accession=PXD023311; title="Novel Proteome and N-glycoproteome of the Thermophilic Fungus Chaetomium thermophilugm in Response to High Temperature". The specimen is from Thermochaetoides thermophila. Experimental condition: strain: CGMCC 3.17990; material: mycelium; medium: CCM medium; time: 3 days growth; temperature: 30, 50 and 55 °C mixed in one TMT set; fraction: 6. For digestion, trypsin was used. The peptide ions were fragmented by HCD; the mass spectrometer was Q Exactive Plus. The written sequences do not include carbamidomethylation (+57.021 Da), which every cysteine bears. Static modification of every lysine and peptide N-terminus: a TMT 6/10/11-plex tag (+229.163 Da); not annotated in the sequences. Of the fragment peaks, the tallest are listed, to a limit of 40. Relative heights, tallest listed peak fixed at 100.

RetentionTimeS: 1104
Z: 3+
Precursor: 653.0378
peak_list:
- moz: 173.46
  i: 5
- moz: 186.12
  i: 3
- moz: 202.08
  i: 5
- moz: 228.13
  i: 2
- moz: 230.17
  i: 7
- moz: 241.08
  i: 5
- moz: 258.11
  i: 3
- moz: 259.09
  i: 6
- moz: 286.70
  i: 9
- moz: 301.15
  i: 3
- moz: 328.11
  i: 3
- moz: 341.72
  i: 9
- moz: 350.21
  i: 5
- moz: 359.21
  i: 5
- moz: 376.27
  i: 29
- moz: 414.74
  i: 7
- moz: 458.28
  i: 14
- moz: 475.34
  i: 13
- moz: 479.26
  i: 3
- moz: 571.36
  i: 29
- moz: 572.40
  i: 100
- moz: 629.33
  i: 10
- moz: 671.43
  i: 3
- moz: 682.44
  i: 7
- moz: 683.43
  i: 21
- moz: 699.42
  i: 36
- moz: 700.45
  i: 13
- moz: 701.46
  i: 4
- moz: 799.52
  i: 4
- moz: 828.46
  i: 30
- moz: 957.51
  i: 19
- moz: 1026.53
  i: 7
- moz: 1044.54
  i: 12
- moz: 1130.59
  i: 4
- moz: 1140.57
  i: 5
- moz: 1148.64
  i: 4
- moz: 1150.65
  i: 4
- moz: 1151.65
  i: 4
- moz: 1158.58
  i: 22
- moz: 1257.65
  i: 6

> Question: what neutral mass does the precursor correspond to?
1956.092 Da; that is (m/z − 1.00728) times 3.

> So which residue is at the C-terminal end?
K, lysine.

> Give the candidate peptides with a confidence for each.
EVLQEESNVQPVK
How sure: high

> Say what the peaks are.
int. SN = 202.08 | int. VQ = 228.13 | tag ion = 230.17 | int. EE-18 = 241.08 | int. QE = 258.11 | int. EE = 259.09 | y3(2+) = 286.70 | int. SNV = 301.15 | b1 = 359.21 | y1 = 376.27 | b2 = 458.28 | y2 = 475.34 | b3 = 571.36 | y3 = 572.40 | a4 = 671.43 | y4-18 = 682.44 | y4-17 = 683.43 | b4 = 699.42 | y5 = 799.52 | b5 = 828.46 | b6 = 957.51 | b7-18 = 1026.53 | b7 = 1044.54 | a8 = 1130.59 | b8-18 = 1140.57 | b8 = 1158.58 | b9 = 1257.65